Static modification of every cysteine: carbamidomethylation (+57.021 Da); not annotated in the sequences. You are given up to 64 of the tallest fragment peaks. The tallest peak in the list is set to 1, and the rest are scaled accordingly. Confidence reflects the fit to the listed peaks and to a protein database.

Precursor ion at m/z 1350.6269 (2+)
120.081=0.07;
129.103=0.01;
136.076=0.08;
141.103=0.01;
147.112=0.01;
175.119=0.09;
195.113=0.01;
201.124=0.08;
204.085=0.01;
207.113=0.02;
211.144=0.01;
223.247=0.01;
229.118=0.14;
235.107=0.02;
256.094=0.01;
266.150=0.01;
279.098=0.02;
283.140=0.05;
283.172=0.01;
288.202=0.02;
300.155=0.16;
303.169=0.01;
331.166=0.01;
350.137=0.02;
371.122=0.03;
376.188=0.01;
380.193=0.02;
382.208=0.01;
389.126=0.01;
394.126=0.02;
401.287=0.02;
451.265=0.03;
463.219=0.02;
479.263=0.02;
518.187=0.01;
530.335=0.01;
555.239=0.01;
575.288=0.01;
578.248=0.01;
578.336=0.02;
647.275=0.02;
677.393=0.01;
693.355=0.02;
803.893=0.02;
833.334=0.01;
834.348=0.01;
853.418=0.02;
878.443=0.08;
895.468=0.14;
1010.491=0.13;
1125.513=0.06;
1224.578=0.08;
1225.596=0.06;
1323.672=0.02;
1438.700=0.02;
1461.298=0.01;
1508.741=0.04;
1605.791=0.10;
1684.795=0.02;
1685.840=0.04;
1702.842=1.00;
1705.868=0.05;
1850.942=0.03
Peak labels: 175.119 y1, 288.202 y2, 401.287 y3, 530.335 y4, 677.393 y5, 895.468 y6, 1010.491 y7, 1125.513 y8, 1224.578 y9, 1323.672 y10, 1508.741 y12, 1605.791 y13, 1702.842 y14, 229.118 b2, 300.155 b3, 463.219 b4, 578.248 b5, 878.443 y6-NH3, 1685.840 y14-NH3, 833.334 b8-H2O, 201.124 a2, 195.113 internal PP, 207.113 internal AY-CO, 235.107 internal AY, 266.150 internal PPA, 279.098 internal YD, 283.140 internal PAN, 350.137 internal AYD, 380.193 internal PPAN, 382.208 internal PANV, 394.126 internal YDD, 479.263 internal PPANV, 120.081 imm F, 136.076 imm Y
Possible identities:
- DLAYDDGTFPPANVVDDW(+31.99)FEILR (0.90)
Modifications: dioxidation on W18; Chemical formula: C123H174N28O41; Precursor error: +0.0 ppm; Backbone bonds with an ion: 17 of 22; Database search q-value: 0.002; Neutral mass: 2699.239 Da

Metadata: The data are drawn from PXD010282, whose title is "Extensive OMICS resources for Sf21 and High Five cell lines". The study's record names Spodoptera frugiperda and Trichoplusia ni. Experimental condition: strain: Sf21; material: cells; extract: tryptic peptides, high pH reversed-phase prefractionated; method: MaxQuant Andromeda peak list, HCD FTMS. The protein sample was treated with trypsin for digestion. The peak lists were processed by MaxQuant, which moves fragments of known charge to their 1+ m/z.